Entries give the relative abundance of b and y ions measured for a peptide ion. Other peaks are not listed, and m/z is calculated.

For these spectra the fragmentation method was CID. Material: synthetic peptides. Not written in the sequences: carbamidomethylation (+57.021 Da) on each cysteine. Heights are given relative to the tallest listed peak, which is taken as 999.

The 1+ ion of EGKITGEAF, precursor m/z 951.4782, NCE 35
1) {315.166, 30} b3
2) {428.250, 190} b4
3) {524.235, 110} y5
4) {529.298, 270} b5
5) {586.320, 150} b6
6) {637.319, 210} y6
7) {715.362, 549} b7
8) {765.414, 260} y7
9) {786.399, 999} b8
10) {822.436, 220} y8

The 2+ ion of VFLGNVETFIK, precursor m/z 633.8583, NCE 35
1) {247.144, 310} b2
2) {260.197, 30} y2
3) {360.228, 120} b3
4) {407.265, 60} y3
5) {417.250, 40} b4
6) {508.313, 110} y4
7) {510.790, 410} y9²⁺
8) {531.293, 40} b5
9) {584.324, 180} y10²⁺
10) {736.424, 120} y6
11) {759.404, 30} b7
12) {850.467, 150} y7
13) {860.451, 20} b8
14) {907.488, 689} y8
15) {1007.520, 30} b9
16) {1020.572, 999} y9
17) {1120.604, 100} b10
18) {1167.641, 20} y10

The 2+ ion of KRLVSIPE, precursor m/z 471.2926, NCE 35
1) {245.113, 879} y2
2) {358.197, 20} y3
3) {398.287, 90} b3
4) {407.245, 20} y7²⁺
5) {497.356, 40} b4
6) {584.388, 10} b5
7) {697.472, 999} b6
8) {813.483, 10} y7

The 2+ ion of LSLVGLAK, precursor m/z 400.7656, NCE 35
1) {201.123, 360} b2
2) {218.150, 20} y2
3) {300.708, 70} y6²⁺
4) {314.207, 50} b3
5) {388.255, 240} y4
6) {413.276, 60} b4
7) {487.324, 280} y5
8) {583.381, 20} b6
9) {600.408, 999} y6
10) {654.419, 10} b7
11) {687.440, 320} y7

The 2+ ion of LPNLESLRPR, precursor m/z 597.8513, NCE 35
1) {175.119, 75} y1
2) {211.144, 75} b2
3) {272.172, 250} y2
4) {314.698, 25} y5²⁺
5) {325.187, 225} b3
6) {428.273, 75} y3
7) {435.761, 175} y7²⁺
8) {438.271, 125} b4
9) {462.269, 50} b8²⁺
10) {492.783, 425} y8²⁺
11) {510.795, 75} b9²⁺
12) {541.357, 999} y4
13) {567.314, 400} b5
14) {628.389, 475} y5
15) {654.346, 50} b6
16) {757.432, 200} y6
17) {767.430, 50} b7
18) {870.516, 125} y7
19) {923.531, 375} b8
20) {984.559, 100} y8
21) {1020.584, 100} b9